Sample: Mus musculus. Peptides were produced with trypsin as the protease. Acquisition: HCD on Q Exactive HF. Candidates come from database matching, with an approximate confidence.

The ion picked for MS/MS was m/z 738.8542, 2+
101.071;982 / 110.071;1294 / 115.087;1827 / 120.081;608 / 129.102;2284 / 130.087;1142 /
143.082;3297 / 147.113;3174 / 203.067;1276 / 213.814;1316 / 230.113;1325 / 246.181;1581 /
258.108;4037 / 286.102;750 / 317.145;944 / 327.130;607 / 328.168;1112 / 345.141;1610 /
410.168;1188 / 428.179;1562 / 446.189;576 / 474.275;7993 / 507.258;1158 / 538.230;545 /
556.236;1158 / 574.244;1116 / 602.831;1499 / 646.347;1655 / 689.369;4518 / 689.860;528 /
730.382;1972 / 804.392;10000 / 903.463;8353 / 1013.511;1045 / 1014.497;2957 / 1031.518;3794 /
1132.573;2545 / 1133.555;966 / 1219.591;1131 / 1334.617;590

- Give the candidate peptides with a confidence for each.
  1. AADSTQVDGGTPMVK - firm

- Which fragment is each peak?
  804.392,y8
903.463,y9
474.275,y4
689.369,y7
258.108,b3
1031.518,y10
143.082,b2
147.113,y1
1014.497,y10-NH3
1132.573,y11
129.102,y1-H2O
115.087,a2
345.141,b4
246.181,y2
428.179,b5-H2O
230.113,a3
203.067,int. DS
507.258,y10-H2O^2
556.236,b6-H2O
130.087,y1-NH3
1219.591,y12
574.244,b6
328.168,int. PMV
1013.511,y10-H2O
101.071,imm(Q)
317.145,a4
327.130,b4-H2O
1334.617,y13
446.189,b5

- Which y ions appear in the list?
  y1, y2, y4, y7, y8, y9, y10, y11, y12 and y13.

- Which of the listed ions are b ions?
  b2, b3, b4, b5 and b6.

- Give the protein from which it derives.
  Band 4.1-like protein 1 (Epb41l1, Q9Z2H5), residues 722 to 736.